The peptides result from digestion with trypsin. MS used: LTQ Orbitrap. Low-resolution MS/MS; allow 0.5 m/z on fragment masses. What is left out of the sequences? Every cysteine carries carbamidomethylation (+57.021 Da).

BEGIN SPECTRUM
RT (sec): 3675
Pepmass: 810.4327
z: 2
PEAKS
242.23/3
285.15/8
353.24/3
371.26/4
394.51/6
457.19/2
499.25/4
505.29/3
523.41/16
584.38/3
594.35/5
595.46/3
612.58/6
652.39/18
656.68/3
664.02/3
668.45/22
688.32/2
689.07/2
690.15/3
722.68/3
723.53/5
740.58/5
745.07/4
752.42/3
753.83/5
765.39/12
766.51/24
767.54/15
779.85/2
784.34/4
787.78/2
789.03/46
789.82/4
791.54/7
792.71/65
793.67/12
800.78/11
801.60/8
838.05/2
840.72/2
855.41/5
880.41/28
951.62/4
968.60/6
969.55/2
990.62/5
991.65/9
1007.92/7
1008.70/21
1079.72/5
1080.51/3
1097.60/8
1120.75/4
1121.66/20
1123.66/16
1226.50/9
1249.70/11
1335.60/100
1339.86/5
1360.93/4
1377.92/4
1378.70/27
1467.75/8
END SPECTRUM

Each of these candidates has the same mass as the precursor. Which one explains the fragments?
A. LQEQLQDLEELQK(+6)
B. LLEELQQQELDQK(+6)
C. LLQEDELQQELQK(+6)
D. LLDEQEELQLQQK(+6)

Candidate A. The b and y ion matches total 22 for A, 4 for B, 9 for C and 3 for D.

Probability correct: 0.99
Assignments: 242.23 (b2), 353.24 (b3-H2O), 371.26 (b3), 499.25 (b4), 505.29 (y4-H2O), 523.41 (y4), 584.38 (a5), 594.35 (b5-H2O), 652.39 (y5), 723.53 (b6-NH3), 753.83 (y12++), 765.39 (y6), 855.41 (b7), 880.41 (y7), 951.62 (b8-NH3), 968.60 (b8), 969.55 (b8 iso1), 990.62 (y8-H2O), 1008.70 (y8), 1097.60 (b9), 1121.66 (y9), 1226.50 (b10), 1249.70 (y10), 1378.70 (y11), 1467.75 (b12)